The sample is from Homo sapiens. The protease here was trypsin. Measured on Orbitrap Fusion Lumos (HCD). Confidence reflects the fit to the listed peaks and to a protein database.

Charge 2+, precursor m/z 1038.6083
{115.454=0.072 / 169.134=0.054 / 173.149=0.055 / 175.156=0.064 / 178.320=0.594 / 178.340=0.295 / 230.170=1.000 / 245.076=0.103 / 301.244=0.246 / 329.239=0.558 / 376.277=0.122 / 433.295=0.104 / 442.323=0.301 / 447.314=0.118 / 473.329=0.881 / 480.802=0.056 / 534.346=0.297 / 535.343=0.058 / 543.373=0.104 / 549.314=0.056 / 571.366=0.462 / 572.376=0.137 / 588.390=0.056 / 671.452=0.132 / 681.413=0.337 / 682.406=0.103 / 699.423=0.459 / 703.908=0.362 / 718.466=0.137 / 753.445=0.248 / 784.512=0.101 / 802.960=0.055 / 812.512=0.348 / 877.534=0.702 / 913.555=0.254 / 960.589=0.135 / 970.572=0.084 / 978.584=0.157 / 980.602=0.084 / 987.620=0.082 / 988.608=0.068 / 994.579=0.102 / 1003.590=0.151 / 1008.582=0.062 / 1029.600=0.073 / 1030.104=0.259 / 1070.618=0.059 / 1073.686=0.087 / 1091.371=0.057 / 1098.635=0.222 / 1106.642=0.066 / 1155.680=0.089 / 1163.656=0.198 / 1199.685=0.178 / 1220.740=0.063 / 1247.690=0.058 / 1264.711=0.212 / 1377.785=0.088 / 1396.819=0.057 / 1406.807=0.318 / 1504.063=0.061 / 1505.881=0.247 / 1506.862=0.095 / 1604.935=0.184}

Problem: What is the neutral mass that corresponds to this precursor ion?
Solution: M = (m/z − 1.00728) × 2 = 2075.202 Da.

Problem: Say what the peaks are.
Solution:
mz,ion
447.314,y2 +K[+229.1629]A
534.346,y3 +S
681.413,y4 +F
877.534,y6 +PV
978.584,y7 +T
1106.642,y8 +Q
1163.656,y9 +G
1264.711,y10 +T
1377.785,y11 +L
329.239,b1 +[+229.1629]-V
442.323,b2 +L
571.366,b3 +E
699.423,b4 +Q
812.512,b5 +L
913.555,b6 +T
970.572,b7 +G
1098.635,b8 +Q
1199.685,b9 +T
1247.690,y10-NH3
301.244,a1
543.373,a3
784.512,a5
1029.600,precursor-H2O²⁺
1030.104,precursor-NH3²⁺
230.170,cleaved tag

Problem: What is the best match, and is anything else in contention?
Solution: [+229.1629]-VLEQLTGQTPVFSK[+229.1629]A
Match confidence: 0.99

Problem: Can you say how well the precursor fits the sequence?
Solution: Calculation gives m/z 1038.6089, hence an error of -0.6 ppm.

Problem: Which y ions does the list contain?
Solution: y2, y3, y4, y6, y7, y8, y9, y10 and y11.